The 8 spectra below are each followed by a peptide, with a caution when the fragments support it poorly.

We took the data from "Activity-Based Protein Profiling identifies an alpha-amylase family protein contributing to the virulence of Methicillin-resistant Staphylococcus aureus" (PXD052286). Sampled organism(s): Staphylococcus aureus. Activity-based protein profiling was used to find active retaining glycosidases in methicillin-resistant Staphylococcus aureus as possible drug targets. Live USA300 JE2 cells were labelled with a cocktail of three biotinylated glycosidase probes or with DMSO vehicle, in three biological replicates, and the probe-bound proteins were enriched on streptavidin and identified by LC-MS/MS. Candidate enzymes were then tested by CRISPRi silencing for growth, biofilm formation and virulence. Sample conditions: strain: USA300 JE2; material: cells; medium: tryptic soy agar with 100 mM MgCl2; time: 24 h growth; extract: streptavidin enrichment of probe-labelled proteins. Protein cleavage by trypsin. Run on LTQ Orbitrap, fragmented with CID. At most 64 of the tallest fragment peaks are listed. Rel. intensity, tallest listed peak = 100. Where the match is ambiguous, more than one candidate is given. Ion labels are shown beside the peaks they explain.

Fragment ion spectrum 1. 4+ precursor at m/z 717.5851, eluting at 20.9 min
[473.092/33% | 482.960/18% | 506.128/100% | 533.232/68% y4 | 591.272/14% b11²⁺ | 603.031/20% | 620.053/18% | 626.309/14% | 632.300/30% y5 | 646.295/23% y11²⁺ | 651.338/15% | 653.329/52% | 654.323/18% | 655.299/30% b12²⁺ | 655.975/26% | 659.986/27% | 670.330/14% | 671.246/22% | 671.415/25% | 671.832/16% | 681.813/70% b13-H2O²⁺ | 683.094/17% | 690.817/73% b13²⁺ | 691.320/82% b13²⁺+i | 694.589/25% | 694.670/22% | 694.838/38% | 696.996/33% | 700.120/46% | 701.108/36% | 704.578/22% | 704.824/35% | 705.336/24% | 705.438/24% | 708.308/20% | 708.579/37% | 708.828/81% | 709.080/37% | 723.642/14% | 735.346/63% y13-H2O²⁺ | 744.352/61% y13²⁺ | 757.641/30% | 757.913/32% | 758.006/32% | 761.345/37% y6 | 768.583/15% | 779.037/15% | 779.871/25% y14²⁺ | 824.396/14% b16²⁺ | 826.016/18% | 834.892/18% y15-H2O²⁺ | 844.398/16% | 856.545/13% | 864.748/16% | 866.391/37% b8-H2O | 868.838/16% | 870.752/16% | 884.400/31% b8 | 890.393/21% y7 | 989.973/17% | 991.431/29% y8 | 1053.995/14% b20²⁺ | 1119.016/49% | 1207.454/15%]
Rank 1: EEPAKEEAPAEQAPVATQTEEVDENR 90%
Matched intensity: 38%
Cleavages seen: 11 of 25
Species: Staphylococcus aureus

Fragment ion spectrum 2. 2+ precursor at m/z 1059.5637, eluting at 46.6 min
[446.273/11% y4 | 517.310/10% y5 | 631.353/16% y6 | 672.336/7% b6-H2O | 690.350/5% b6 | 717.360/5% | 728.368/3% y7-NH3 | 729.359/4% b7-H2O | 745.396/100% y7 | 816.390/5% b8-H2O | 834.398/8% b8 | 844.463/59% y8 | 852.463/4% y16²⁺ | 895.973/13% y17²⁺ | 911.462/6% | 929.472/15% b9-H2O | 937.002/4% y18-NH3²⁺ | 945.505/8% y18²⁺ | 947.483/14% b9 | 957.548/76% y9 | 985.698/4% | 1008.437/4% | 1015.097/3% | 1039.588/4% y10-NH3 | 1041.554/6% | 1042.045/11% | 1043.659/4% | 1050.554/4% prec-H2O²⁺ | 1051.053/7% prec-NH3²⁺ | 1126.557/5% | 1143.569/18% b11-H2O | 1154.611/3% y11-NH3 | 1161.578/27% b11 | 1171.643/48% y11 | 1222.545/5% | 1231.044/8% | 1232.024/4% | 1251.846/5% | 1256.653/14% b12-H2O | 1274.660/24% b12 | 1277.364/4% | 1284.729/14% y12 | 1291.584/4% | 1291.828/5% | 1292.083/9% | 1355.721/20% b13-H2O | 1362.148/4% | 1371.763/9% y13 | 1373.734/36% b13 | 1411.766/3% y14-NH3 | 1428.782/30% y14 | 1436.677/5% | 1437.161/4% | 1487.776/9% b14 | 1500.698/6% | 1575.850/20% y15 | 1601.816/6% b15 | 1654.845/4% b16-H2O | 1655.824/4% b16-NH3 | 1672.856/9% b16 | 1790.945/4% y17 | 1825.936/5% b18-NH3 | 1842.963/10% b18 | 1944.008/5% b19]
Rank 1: EVVSQFGSLDVLVNNAGITR 99%
Matched intensity: 86%
Cleavages seen: 16 of 19
Species: Staphylococcus aureus

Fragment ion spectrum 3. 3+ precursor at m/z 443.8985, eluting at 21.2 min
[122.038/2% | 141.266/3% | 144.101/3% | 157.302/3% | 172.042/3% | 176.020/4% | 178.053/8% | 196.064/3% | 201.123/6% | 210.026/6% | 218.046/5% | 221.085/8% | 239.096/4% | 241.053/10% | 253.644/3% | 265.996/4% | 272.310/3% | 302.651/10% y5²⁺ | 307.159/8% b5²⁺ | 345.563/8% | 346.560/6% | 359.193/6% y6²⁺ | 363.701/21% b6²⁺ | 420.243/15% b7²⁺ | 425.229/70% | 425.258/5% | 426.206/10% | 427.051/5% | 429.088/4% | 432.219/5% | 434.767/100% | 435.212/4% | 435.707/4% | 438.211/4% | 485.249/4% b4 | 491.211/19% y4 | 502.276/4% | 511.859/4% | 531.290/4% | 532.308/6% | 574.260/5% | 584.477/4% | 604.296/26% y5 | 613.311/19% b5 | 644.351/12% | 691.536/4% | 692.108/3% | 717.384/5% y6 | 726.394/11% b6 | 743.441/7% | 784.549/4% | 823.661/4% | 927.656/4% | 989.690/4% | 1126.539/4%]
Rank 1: HIYAQIIDDNK 90%
Matched intensity: 28%
Cleavages seen: 4 of 10
Species: Staphylococcus aureus

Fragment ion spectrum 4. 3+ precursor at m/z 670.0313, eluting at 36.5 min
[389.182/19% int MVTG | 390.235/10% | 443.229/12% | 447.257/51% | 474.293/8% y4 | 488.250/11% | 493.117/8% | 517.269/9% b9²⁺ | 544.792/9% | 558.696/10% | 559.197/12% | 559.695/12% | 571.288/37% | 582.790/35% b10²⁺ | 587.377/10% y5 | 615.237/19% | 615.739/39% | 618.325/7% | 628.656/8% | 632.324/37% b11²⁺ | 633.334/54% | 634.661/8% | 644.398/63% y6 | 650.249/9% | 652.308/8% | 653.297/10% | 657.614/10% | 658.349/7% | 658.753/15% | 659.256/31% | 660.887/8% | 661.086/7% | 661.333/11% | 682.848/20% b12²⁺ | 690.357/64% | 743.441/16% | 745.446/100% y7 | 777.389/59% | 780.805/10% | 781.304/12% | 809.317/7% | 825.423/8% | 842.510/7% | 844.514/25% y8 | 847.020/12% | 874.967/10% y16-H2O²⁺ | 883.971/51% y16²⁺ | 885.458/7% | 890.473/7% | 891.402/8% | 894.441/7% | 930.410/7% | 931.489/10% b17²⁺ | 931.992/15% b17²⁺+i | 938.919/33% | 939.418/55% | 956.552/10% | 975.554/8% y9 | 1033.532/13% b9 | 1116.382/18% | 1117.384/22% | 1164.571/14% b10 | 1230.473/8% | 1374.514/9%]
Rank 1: IQVEHPVTEMVTGIDLVK 99%
Matched intensity: 36%
Cleavages seen: 8 of 17

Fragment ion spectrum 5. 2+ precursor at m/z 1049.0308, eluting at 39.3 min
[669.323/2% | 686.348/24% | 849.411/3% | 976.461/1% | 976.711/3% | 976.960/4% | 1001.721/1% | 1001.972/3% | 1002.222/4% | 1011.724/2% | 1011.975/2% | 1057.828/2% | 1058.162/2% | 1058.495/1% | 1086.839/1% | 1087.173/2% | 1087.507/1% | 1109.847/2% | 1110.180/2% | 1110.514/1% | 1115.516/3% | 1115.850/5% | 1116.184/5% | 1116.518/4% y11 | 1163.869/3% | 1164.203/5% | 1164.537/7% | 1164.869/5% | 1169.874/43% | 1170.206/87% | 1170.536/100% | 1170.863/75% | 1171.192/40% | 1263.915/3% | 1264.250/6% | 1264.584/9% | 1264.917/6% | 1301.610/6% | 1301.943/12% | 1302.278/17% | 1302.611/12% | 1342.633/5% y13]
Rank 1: AGLAEISIPENEPGSSIMPGK 60%; alternatively something unlisted 40%

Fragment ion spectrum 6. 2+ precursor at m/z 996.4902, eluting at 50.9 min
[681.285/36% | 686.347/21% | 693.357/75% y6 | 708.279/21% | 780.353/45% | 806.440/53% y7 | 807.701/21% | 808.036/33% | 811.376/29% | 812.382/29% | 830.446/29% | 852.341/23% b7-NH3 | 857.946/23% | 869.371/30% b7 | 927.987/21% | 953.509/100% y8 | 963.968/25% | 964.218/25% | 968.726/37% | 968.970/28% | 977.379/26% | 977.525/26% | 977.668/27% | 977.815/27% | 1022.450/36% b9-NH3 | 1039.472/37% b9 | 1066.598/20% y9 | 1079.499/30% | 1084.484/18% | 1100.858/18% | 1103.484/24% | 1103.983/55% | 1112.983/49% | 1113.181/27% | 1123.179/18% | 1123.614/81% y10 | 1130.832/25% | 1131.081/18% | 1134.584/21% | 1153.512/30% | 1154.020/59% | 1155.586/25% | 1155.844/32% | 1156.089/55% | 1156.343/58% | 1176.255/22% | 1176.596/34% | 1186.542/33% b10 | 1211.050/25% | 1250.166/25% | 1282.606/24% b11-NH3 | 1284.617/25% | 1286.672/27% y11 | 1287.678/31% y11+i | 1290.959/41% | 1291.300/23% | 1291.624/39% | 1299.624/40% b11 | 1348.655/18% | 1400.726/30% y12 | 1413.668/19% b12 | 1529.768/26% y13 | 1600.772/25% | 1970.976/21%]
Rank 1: DYIAENYGLFINGEFVK 99%
Matched intensity: 33%
Cleavages seen: 9 of 16
Species: Staphylococcus aureus

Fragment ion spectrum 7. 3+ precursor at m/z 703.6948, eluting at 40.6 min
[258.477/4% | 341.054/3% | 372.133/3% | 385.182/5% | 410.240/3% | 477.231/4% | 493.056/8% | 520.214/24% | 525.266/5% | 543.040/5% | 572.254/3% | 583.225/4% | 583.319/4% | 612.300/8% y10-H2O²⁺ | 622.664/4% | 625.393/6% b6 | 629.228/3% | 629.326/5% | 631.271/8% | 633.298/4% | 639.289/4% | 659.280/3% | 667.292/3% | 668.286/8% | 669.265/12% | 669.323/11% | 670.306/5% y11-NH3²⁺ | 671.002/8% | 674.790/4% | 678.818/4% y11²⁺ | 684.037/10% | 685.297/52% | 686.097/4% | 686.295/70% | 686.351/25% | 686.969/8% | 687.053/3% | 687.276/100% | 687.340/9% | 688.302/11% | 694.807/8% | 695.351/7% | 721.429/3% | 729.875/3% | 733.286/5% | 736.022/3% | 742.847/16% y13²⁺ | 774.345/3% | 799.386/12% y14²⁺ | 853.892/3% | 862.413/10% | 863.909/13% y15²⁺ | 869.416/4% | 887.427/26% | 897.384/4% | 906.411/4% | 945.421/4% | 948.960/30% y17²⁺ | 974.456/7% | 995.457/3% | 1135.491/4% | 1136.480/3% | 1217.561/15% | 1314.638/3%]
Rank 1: VLGLELGADDYMTKPFSPR 90%
Matched intensity: 14%
Cleavages seen: 5 of 18

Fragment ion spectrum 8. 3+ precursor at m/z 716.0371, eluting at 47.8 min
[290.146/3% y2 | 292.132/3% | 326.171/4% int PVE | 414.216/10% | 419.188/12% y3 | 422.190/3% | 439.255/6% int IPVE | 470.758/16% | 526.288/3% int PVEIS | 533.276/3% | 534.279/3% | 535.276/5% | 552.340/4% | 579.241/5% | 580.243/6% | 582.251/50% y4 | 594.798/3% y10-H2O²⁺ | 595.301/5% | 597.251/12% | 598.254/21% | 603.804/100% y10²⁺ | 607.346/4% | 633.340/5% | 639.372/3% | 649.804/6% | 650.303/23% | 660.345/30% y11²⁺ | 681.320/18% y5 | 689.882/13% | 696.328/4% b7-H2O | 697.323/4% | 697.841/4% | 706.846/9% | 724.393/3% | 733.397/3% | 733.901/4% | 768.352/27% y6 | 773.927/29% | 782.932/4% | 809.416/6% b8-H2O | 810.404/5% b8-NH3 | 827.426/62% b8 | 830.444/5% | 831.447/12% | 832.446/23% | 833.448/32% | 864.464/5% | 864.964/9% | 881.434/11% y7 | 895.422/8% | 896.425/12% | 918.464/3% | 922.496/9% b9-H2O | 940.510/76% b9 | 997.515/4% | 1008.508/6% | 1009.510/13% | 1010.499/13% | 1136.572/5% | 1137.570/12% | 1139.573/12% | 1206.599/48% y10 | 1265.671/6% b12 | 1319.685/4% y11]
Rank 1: TQDQAGLIIPVEISVYEDR 90%
Matched intensity: 56%
Cleavages seen: 8 of 18
Species: Staphylococcus aureus